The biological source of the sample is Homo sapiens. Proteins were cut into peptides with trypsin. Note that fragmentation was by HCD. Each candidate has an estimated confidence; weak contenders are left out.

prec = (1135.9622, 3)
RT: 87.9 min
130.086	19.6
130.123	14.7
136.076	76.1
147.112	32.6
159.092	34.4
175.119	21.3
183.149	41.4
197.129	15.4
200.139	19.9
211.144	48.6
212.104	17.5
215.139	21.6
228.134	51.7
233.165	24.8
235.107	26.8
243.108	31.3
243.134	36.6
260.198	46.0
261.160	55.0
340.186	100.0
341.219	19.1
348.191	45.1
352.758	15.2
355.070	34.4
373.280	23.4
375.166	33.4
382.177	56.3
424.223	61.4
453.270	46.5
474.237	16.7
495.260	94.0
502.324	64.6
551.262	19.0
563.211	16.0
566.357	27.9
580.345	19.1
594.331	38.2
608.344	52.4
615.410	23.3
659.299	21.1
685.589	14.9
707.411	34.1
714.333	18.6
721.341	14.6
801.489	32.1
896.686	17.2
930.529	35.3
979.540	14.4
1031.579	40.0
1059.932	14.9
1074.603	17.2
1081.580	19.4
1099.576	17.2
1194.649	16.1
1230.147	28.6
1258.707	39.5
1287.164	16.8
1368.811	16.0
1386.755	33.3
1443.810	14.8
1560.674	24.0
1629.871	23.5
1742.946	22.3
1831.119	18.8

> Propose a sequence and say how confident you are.
IFYALVQYTLPLELINQQNLTEWIEILK (0.99)

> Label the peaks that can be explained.
ion	m/z
y1-NH3	130.086
Y immonium	136.076
y1	147.112
W immonium	159.092
int LP-CO	183.149
int TL-H2O	197.129
int VQ-CO	200.139
int LP	211.144
int TL	215.139
int VQ	228.134
a2	233.165
int YA	235.107
int NQ	243.108
int LE	243.134
y2	260.198
b2	261.160
int PLE	340.186
int LVQ	341.219
int YAL	348.191
y3	373.280
int FYA	382.177
b3	424.223
int LPLE	453.270
b4	495.260
y4	502.324
int PLELI	566.357
b5	608.344
y5	615.410
b6	707.411
y6	801.489
y7	930.529
y8	1031.579
b9-H2O	1081.580
b9	1099.576
b10-H2O	1194.649
y10	1258.707
y11	1386.755

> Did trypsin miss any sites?
No site was missed.

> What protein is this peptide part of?
Importin-7 (IPO7, O95373), residues 206 to 233.

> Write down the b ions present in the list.
b2, b3, b4, b5, b6 and b9.

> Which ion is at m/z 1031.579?
m/z 1031.579 is labelled y8, which refers to the last 8 residues (TEWIEILK), charge 1+.